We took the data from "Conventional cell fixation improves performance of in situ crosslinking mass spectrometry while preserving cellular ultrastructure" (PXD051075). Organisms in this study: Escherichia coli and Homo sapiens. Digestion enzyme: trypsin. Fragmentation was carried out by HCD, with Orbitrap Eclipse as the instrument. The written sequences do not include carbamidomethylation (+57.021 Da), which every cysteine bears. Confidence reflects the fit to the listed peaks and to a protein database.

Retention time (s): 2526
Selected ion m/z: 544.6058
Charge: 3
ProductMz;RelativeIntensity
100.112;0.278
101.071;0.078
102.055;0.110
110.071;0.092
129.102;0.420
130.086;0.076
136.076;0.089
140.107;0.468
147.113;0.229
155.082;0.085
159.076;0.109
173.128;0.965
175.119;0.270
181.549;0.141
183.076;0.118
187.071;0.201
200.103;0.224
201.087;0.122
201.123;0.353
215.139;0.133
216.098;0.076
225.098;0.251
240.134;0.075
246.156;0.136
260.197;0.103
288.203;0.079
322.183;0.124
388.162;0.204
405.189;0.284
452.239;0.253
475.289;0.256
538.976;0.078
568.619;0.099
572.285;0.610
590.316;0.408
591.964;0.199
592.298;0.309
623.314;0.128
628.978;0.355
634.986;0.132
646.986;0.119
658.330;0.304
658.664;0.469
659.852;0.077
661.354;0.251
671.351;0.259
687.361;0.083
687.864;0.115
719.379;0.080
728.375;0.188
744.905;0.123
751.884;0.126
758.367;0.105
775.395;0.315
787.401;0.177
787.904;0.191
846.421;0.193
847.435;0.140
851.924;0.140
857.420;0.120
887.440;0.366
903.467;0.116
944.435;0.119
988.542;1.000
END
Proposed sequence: SHYK[Propionyl]VGENADSQIK (confidence 90%)
Modified residues: propionylation on K4
Chemical formula: C70H110N20O25
Calculated monoisotopic mass: 1630.7951 Da
From protein: Histone H1.0 (H1-0, P07305)
Residues: 56-69
Organism: Homo sapiens
Precursor neutral mass: 1630.796 Da
Stretches of unproven order: S1-H2, S11-Q12
Annotation: 101.071 immonium Q, 102.055 immonium E, 110.071 immonium H, 129.102 y_1-18, 130.086 y_1-17, 136.076 immonium Y, 147.113 y_1, 225.098 b_2, 260.197 y_2, 388.162 b_3, 475.289 y_4, 572.285 b_4, 590.316 y_5, 661.354 y_6, 671.351 b_5, 728.375 b_6, 758.367 y_7-17, 775.395 y_7, 857.420 b_7, 944.435 y_9-17